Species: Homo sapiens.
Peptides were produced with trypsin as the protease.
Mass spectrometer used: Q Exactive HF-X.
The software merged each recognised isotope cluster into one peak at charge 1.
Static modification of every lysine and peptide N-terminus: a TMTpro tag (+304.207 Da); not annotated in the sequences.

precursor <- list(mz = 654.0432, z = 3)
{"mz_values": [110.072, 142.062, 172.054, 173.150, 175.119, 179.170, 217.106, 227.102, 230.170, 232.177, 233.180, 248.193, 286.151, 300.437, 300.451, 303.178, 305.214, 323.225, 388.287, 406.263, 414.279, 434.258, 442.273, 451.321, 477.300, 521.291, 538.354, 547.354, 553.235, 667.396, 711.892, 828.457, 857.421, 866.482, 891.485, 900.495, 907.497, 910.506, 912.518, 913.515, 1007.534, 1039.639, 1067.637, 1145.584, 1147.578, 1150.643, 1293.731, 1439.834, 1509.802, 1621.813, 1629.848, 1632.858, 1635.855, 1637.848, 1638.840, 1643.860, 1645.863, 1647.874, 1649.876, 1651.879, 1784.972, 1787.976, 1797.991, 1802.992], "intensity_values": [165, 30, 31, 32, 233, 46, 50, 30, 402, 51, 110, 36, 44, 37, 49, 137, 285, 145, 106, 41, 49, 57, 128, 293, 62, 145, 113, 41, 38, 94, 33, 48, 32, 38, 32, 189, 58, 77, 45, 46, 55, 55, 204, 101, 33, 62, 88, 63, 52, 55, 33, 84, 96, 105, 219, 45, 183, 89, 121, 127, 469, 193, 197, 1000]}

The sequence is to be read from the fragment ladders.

In neutral form, the 3+ precursor at m/z 654.0432 has a mass of 1959.108 Da.

We read the y series from the C-terminus, starting from water plus a proton (19.018):
y1 451.321: +432.303 = K(+304.21)
y2 538.354: +87.033 = S
y3 667.396: +129.042 = E
y? 1007.534: +340.138 = a stretch of undetermined residues
y? 1439.834: +432.300 = K(+304.21)
From the last y ion up to MH+: 520.28 = perhaps C + L/I, or D + T, or E + S, after taking off the terminal +304.21 (order unknown)

Beginning at a proton (1.007), read the b ions from the N-terminus:
b1 406.263: +405.256 = T with the terminal +304.21
b2 521.291: +115.028 = D
b4 1067.637: +546.346 = perhaps K(+304.21) + N (order unknown)
b6 1293.731: +226.094 = perhaps E + P (order unknown)
b8 1509.802: +216.071 = perhaps D + T, or E + S (order unknown)
MH+ minus water minus the last b ion: 432.30 = K(+304.21)

Joining the ladders at b 1067.637 and y 1007.534: 114.05 = N

Combined: TDKN[gap 226.094]ESK. These steps give only the mass of each gap.

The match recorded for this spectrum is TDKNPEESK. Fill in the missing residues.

226.094 Da is PE, whose residues add up to 226.095.
The peptide's calculated mass is 1959.109 Da.

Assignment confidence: 0.99
Fragment assignments:
ion	m/z
y1	451.321
y2	538.354
y3	667.396
y6	1007.534
y7	1439.834
b1	406.263
b2	521.291
b3++	477.300
b4	1067.637
b6	1293.731
b7++	711.892
b8	1509.802
a4	1039.639
intact tag	305.214